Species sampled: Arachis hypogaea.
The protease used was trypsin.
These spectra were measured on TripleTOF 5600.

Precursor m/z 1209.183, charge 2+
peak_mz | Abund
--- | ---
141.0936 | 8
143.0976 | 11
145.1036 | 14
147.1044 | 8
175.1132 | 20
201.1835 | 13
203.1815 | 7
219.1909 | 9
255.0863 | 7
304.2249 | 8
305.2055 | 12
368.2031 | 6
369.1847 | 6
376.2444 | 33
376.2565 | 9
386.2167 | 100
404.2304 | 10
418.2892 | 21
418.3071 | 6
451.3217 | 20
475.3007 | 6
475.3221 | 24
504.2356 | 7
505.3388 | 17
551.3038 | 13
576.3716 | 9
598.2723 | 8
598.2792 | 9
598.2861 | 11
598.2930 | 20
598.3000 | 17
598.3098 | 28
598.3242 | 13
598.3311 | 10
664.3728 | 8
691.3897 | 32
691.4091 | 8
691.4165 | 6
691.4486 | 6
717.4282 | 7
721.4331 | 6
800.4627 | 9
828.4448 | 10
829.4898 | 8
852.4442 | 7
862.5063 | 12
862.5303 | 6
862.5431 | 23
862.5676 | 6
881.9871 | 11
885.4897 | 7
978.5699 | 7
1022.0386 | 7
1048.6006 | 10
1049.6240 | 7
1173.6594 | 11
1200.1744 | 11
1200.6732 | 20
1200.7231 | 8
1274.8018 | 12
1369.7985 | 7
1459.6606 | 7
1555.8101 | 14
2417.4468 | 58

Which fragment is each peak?
404.23 (y4) | 551.30 (y5 +F) | 664.37 (y6 +L) | 862.51 (y8 +VV) | 1048.60 (y10 +AD) | 376.24 (b1 +[iTRAQ8plex]-A) | 475.32 (b2 +V) | 576.37 (b3 +T) | 691.39 (b4 +D) | 828.44 (b5 +H) | 885.49 (b6 +G) | 1555.81 (b12) | 386.22 (y4-H2O) | 800.46 (a5) | 1200.17 (prec-H2O 2+) | 1200.67 (prec-NH3 2+)

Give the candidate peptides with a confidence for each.
[iTRAQ8plex]-AVTDHGEELIADVVLFATGR
How sure: 0.99

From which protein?
Glutathione reductase (Ahy_B09g094549, A0A444XBH6), residues 277 to 296.

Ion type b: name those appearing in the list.
b1, b2, b3, b4, b5, b6 and b12.

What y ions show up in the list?
y4, y5, y6, y8 and y10.

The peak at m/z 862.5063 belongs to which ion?
m/z 862.5063: y8, the last 8 residues (VVLFATGR), charge 1+.